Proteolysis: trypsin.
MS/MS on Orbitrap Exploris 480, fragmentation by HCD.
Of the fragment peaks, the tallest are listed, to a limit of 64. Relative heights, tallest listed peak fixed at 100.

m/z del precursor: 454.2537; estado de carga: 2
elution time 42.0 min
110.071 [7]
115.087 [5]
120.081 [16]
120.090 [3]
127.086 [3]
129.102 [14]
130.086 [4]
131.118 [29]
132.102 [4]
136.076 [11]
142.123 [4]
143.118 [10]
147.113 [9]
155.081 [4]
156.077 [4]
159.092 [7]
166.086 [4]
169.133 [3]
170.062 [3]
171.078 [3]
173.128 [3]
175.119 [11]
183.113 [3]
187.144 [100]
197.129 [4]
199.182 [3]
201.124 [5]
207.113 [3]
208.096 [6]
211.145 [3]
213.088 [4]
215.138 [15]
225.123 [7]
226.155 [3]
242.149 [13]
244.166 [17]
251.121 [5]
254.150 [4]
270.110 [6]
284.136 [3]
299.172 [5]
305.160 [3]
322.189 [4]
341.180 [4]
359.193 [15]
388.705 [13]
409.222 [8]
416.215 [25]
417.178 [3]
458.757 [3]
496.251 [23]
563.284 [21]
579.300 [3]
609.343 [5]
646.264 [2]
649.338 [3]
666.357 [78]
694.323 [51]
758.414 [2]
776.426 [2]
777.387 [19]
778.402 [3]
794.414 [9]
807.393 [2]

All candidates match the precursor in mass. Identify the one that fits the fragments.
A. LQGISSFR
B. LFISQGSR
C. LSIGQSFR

(A)

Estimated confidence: confident
Identified fragments:
* 175.12 = y1
* 322.19 = y2
* 409.22 = y3
* 496.25 = y4
* 609.34 = y5
* 666.36 = y6
* 794.41 = y7
* 242.15 = b2
* 299.17 = b3
* 305.16 = y2-NH3
* 649.34 = y6-NH3
* 777.39 = y7-NH3
* 388.71 = y7-H2O^2+
* 225.12 = b2-NH3
* 120.08 = imm(F)